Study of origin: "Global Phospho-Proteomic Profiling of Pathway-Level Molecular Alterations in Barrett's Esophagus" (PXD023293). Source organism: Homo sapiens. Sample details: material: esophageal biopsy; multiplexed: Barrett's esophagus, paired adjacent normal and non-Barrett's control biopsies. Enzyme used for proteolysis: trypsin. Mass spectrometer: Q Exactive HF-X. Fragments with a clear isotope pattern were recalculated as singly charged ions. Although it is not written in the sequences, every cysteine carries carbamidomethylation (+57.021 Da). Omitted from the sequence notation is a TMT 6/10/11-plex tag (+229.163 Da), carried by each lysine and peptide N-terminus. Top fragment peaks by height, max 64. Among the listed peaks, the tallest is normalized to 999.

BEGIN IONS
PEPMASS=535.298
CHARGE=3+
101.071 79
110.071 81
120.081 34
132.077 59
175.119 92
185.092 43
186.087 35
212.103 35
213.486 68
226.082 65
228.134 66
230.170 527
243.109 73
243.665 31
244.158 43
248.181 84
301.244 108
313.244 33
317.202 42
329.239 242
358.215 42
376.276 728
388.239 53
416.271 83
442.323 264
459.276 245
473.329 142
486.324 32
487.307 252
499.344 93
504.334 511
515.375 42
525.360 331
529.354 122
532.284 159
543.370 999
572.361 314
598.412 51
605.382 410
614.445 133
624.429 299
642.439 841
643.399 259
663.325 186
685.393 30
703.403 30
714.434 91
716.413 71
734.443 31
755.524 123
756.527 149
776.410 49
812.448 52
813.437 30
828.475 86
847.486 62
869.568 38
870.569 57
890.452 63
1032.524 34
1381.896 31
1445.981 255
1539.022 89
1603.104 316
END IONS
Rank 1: SAALAANLMNSGVR (99%)
Mods: only the fixed ones | Elemental formula: C64[13C]4H119N20[15N]O21S | Calculated mass: 1602.8715 Da | Protein: 15-hydroxyprostaglandin dehydrogenase [NAD(+)] (HPGD, P15428) | Location: 164-177 | Measured neutral mass: 1602.872 Da | Residues whose order the peaks leave open: N10-V13
What each peak is: y1+ (175.119), cleaved tag (230.170), b1+ (317.202), b2+ (388.239), b3+ (459.276), y5+ (532.284), b4+ (572.361), b5+ (643.399), y6+ (663.325), b6+ (714.434), y7+ (776.410), b7+ (828.475), y8+ (890.452), y10+ (1032.524)